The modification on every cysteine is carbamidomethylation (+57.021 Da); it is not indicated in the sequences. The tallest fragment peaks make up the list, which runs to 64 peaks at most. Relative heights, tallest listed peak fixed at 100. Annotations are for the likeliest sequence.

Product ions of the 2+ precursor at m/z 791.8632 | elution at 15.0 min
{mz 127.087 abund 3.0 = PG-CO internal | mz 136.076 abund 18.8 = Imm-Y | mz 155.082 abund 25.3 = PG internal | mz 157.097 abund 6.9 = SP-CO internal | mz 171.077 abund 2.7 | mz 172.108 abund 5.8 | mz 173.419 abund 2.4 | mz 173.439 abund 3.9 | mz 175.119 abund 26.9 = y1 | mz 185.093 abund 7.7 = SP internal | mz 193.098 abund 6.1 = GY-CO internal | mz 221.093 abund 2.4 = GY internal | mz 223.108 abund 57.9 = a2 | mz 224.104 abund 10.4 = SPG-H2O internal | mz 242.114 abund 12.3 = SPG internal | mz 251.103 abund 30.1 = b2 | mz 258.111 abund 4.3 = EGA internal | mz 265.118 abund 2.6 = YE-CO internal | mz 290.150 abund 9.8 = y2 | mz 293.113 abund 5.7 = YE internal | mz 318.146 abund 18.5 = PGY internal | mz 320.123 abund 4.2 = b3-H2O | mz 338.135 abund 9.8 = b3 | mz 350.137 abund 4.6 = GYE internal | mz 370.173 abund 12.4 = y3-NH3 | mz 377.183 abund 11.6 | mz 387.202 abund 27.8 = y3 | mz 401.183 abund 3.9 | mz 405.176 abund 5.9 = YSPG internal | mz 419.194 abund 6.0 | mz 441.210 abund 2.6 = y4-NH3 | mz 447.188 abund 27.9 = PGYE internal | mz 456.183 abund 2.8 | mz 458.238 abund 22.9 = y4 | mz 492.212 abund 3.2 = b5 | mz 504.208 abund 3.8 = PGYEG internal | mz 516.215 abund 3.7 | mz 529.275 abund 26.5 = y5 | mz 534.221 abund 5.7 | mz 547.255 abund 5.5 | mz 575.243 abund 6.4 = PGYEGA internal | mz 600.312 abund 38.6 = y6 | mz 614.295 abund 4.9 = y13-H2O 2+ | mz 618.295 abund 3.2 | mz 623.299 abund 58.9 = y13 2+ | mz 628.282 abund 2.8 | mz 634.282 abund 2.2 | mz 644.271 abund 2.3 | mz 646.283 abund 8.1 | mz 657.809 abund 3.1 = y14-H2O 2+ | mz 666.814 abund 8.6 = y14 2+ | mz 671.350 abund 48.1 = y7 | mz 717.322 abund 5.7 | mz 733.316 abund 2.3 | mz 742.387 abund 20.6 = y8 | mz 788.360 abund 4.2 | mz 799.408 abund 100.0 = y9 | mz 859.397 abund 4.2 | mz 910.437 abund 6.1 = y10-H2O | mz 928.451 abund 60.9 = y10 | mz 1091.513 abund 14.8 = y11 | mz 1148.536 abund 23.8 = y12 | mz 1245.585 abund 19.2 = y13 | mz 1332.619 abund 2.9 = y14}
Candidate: SYSPGYEGAAAAAPDR
Estimated probability: 99%
Molecular formula: C68H99N19O25
Calculated mass: 1581.7059 Da
Matched intensity: 90%
Backbone bonds with an ion: 14 of 15
Measured neutral mass: 1581.712 Da
Residues the ladder does not order: S1-Y2

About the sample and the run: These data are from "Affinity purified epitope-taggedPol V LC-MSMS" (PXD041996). The analysed material came from Arabidopsis thaliana. Recorded for this sample: strain: T87 cell line; material: cultured cells; genotype: stably expressing 3xFLAG-10xHis-NRPE1 and GFP; extract: anti-FLAG affinity purified Pol V complex; medium: JPL3 medium. Cleavage enzyme: trypsin. The fragmentation method was HCD, and the measurements were made on Q Exactive.